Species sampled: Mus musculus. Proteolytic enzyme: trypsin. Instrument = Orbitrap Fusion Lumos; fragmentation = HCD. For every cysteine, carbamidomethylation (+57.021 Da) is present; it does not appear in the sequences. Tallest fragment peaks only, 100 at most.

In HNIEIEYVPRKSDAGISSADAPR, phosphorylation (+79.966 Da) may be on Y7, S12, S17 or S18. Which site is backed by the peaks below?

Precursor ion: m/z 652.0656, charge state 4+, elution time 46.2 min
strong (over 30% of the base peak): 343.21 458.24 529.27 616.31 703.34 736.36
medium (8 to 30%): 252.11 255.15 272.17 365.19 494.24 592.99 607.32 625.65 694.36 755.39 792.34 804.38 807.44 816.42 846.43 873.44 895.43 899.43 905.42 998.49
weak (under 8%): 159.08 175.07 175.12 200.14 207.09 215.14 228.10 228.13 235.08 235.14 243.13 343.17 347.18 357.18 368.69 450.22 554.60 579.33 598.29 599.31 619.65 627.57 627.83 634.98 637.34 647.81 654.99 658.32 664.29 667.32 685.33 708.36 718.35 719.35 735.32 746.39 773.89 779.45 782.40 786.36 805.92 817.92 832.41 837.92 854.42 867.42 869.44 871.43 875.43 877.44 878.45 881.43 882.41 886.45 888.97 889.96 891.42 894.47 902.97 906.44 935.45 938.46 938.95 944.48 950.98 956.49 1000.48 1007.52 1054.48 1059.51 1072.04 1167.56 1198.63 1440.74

The modification is assigned to S12: HNIEIEYVPRKS[Phospho]DAGISSADAPR. Evidence: y15²⁺ at 804.38, b7 at 899.43 and b8 at 998.49. Fits S12. Does not fit Y7. On the basis of y7 at 703.34, y8 at 816.42 and y9 at 873.44, the site that fits is S12, not S17. Agreement with y6 at 616.31, y7 at 703.34 and y9 at 873.44 is found for S12 but not for S18.

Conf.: 99%
Peak identities:
y7	703.34
y6	616.31
y3	343.21
b6	736.36
y4	458.24
y5	529.27
b7	899.43
b2	252.11
b4	494.24
y15-H3PO4²⁺	755.39
b5	607.32
y9	873.44
b15-H3PO4²⁺	846.43
y15²⁺	804.38
b3	365.19
y2-NH3	255.15
y8	816.42
b15²⁺	895.43
y2	272.17
b8	998.49
y17-H3PO4²⁺	886.45
b3-H2O	347.18
internal-NI-CO	200.14
y1	175.12
a7	871.43
y10	944.48
y7-H2O	685.33
internal-IE	243.13
internal-PRKS[Phospho]DA	735.32
y18-H3PO4²⁺	950.98
b16-H3PO4²⁺	902.97
internal-NIE	357.18
internal-SS	175.07
internal-NI	228.13
y17²⁺	935.45
b13-H3PO4²⁺	782.40
b13³⁺	554.60
b2-NH3	235.08
b6²⁺	368.69
internal-IE-CO	215.14
y11	1059.51
b14-H3PO4²⁺	817.92
a5	579.33
prec-H3PO4⁴⁺ M+1	627.83
y20-H3PO4²⁺	1072.04
b16³⁺	634.98
prec-NH3⁴⁺	647.81
y7-H2O²⁺	343.17
b7²⁺	450.22
y6-H2O	598.29
y19-H3PO4²⁺	1007.52
b6-H2O	718.35
internal-SA	159.08
prec-H3PO4⁴⁺	627.57